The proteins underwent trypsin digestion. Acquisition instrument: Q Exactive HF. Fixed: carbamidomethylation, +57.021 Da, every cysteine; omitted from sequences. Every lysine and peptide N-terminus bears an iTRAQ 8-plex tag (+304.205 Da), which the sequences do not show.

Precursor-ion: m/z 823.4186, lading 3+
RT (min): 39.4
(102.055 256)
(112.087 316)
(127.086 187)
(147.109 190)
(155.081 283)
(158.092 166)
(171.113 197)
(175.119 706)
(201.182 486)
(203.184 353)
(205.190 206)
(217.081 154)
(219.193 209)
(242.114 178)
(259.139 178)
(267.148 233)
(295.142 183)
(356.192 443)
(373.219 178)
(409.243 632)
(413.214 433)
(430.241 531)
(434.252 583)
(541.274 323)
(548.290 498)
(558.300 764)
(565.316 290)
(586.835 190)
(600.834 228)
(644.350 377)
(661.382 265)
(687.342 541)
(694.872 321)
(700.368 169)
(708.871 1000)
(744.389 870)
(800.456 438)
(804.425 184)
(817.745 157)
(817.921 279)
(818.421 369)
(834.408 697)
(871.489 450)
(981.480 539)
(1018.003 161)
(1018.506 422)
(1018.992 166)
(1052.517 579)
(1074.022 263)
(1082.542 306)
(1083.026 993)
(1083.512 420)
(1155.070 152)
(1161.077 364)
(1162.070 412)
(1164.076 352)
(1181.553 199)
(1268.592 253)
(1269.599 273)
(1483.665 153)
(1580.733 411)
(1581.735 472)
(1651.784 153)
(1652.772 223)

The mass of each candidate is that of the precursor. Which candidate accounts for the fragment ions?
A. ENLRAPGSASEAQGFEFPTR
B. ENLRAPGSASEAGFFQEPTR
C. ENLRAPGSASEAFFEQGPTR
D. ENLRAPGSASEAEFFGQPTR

C: ENLRAPGSASEAFFEQGPTR. The b and y ions that match come to 19 for A, 19 for B, 24 for C and 20 for D.

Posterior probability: 99%
Peaks accounted for:
* 175.119 = y1
* 373.219 = y3
* 430.241 = y4
* 558.300 = y5
* 687.342 = y6
* 834.408 = y7
* 981.480 = y8
* 1052.517 = y9
* 1181.553 = y10
* 1268.592 = y11
* 1483.665 = y14
* 1580.733 = y15
* 1651.784 = y16
* 1018.003 = y19++
* 434.252 = b1
* 548.290 = b2
* 661.382 = b3
* 409.243 = b4++
* 565.316 = b8++
* 600.834 = b9++
* 644.350 = b10++
* 708.871 = b11++
* 744.389 = b12++
* 817.921 = b13++
* 158.092 = y1-NH3
* 259.139 = y2-NH3
* 356.192 = y3-NH3
* 413.214 = y4-NH3
* 541.274 = y5-NH3
* 800.456 = b4-NH3
* 871.489 = b5-NH3
* 817.745 = prec-NH3+++
* 127.086 = internal-PG-CO
* 155.081 = internal-PG
* 217.081 = internal-SE
* 242.114 = internal-PGS
* 267.148 = internal-FF-CO
* 295.142 = internal-FF
* 102.055 = imm E
* 112.087 = imm R-NH3
* 818.421 = b13++ 13C
* 1269.599 = y11 13C
* 1581.735 = y15 13C